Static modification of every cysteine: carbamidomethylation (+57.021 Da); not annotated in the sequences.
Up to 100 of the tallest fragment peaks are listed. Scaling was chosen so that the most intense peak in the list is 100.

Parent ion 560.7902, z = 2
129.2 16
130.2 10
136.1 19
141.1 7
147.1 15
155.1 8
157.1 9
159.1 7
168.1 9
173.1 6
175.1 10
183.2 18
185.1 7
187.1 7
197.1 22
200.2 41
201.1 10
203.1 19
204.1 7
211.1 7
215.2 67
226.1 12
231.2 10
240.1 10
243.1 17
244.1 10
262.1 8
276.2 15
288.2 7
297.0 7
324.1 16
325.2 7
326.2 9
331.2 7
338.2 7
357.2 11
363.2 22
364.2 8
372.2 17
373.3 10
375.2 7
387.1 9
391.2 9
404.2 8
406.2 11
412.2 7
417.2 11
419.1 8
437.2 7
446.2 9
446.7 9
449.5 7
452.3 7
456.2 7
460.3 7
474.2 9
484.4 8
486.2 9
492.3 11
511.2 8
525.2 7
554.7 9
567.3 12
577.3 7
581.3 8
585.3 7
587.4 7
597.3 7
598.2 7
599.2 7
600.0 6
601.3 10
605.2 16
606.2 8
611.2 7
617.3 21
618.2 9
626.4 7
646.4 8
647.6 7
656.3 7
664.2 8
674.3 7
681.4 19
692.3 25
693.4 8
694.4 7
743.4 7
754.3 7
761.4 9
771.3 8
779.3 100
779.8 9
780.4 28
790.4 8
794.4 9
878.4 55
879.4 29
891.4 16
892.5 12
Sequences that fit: {"EIVSSLESEK": "99%"}
Monoisotopic mass: 1119.5659 Da | Precursor mass error: -0.1 ppm | Order not fixed by the main ion series: E1-I2
Fragment annotation: 779.3 [y7+] | 215.2 [a2+] | 878.4 [y8+] | 879.4 [y8+ isotope] | 692.3 [y6+] | 363.2 [y3+] | 243.1 [b2+] | 605.2 [y5+] | 324.1 [b3-H2O+] | 147.1 [y1+] | 276.2 [y2+] | 492.3 [y4+] | 474.2 [y4-H2O+] | 606.2 [y5+ isotope] | 693.4 [y6+ isotope] | 364.2 [y3+ isotope] | 674.3 [y6-H2O+] | 587.4 [y5-H2O+]

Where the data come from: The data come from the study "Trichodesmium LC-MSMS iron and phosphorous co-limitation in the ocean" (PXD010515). The sample originates from Trichodesmium erythraeum IMS101. Trichodesmium erythraeum IMS101 was grown under replete, iron-limited, phosphorus-limited and Fe/P co-limited conditions. Cell lines had been selected under 380 or 750 ppm CO2 for about 7 years. The study compares label-free proteomes across nutrient and CO2 treatments with three biological replicates each. The sample: strain: IMS101. Peptides were produced with trypsin as the protease. Which instrument? Orbitrap Fusion. Expect fragment mass errors of up to 0.5 m/z.